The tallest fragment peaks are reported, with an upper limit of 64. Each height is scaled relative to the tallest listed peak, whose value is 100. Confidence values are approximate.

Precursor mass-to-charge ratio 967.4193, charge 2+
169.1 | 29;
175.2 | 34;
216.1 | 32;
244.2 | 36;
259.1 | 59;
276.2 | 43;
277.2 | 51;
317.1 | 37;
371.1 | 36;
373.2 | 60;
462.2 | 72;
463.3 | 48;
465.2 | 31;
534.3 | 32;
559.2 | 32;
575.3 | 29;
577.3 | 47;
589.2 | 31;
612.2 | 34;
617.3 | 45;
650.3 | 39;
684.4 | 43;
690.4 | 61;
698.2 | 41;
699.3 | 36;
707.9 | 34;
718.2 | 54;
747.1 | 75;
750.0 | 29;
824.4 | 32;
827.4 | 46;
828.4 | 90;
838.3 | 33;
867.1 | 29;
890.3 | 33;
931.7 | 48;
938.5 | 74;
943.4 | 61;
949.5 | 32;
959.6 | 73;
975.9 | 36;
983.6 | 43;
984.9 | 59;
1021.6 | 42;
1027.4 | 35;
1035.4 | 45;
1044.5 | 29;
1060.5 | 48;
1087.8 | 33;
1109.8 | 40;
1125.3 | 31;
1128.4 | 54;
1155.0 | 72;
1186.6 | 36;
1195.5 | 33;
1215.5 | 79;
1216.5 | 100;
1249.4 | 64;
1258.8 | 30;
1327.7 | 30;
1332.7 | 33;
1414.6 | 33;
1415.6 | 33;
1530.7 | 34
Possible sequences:
1. NEEFAQSWDHIDGETR [99%]
Calculated mass: 1932.8238 Da; Backbone bonds with an ion: 11 of 15; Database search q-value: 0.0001; Source protein: Magnesium-protoporphyrin IX monomethyl ester [oxidative] cyclase (acsF, Q118B4); Location: 69-84; Organism: Trichodesmium erythraeum; Precursor neutral mass: 1932.824 Da
Annotation: 175.2 (y1), 216.1 (a2), 244.2 (b2), 276.2 (y2), 373.2 (b3), 462.2 (y4), 577.3 (y5), 690.4 (y6), 707.9 (y12^2), 827.4 (y7), 1128.4 (y9), 1215.5 (y10), 1414.6 (y12), 1415.6 (y12 isotope)

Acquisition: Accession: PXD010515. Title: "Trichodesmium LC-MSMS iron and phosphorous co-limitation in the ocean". Sample organism: Trichodesmium erythraeum IMS101. Peptides were produced with trypsin as the protease. Analysis was carried out on Orbitrap Fusion. Expect fragment mass errors of up to 0.5 m/z.